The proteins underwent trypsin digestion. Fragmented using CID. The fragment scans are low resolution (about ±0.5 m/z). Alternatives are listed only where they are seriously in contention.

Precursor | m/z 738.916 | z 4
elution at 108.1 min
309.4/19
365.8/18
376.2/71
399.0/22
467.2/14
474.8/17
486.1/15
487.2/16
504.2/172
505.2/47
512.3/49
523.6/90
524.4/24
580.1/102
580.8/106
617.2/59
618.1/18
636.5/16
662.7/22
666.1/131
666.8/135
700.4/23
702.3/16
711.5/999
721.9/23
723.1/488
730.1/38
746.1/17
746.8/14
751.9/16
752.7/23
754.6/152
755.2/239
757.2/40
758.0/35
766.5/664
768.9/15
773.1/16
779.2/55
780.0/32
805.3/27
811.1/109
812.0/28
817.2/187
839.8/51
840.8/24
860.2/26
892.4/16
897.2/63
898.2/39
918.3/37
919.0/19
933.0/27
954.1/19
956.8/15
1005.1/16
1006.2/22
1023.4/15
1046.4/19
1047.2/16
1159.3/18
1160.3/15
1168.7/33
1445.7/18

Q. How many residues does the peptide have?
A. Its length is 22 residues.

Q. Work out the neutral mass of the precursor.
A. The neutral mass is 2951.635 Da, from (m/z − 1.00728) × 4.

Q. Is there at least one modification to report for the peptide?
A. Yes, record a TMT 6/10/11-plex tag on the N-terminus and a TMT 6/10/11-plex tag on K22.

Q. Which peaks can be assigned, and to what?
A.
376.2,y1
504.2,y2
617.2,y3
512.3,y7^2+
662.7,y9^2+
711.5,y10^2+
755.2,y11^2+
811.1,y12^2+
839.8,y13^2+
897.2,y14^2+
523.6,b7^2+
580.1,b8^2+
666.1,b10^2+
723.1,b11^2+
766.5,b12^2+
1168.7,b19^2+
505.2,y2 isotope
618.1,y3 isotope

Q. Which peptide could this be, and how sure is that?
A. (tmt)-TTSEVWLIDGLSPWDPPVLIQK(tmt) (0.99)

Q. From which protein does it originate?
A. Prolyl endopeptidase-like (Prepl, Q8C167), residues 271 to 292.

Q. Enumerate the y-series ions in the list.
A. y1, y2, y3, y7, y9, y10, y11, y12, y13 and y14.